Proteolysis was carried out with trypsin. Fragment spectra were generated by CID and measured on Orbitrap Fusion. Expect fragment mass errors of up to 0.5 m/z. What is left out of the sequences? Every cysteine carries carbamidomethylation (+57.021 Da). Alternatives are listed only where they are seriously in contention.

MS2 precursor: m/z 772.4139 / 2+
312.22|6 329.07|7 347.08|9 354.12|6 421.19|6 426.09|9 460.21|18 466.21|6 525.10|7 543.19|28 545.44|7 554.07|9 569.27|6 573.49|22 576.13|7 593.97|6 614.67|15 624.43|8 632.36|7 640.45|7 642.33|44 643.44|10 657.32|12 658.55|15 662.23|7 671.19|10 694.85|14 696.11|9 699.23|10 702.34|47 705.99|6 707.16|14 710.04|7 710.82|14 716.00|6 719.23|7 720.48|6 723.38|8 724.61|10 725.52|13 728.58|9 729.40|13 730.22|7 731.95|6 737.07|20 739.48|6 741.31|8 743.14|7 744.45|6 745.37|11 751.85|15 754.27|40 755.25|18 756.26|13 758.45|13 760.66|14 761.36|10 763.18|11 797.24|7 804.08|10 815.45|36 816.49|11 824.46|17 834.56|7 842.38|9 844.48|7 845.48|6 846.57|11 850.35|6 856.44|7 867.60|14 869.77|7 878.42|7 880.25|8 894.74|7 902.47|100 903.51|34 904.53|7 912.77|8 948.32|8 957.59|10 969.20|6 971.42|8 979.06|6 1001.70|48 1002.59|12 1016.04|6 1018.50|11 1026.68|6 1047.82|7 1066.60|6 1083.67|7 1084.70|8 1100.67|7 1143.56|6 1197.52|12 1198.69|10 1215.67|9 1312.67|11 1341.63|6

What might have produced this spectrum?
  AADADVVSLELLDGR | very strong, 99%

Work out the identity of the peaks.
347.08 -> y3, 460.21 -> y4, 702.34 -> y6, 815.45 -> y7, 902.47 -> y8, 1001.70 -> y9, 1100.67 -> y10, 1215.67 -> y11, 737.07 -> y14++, 543.19 -> b6, 642.33 -> b7, 729.40 -> b8, 842.38 -> b9, 971.42 -> b10, 1312.67 -> b13, 1083.67 -> y10-NH3, 426.09 -> b5-H2O, 824.46 -> b9-H2O, 1066.60 -> b11-H2O, 1341.63 -> a14, 643.44 -> b7 13C, 730.22 -> b8 13C, 816.49 -> y7 13C, 903.51 -> y8 13C, 1002.59 -> y9 13C

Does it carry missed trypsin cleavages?
No.

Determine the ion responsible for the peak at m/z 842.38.
m/z 842.38, ion b9, the first 9 residues (AADADVVSL), charge 1+.

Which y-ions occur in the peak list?
y3, y4, y6, y7, y8, y9, y10, y11 and y14.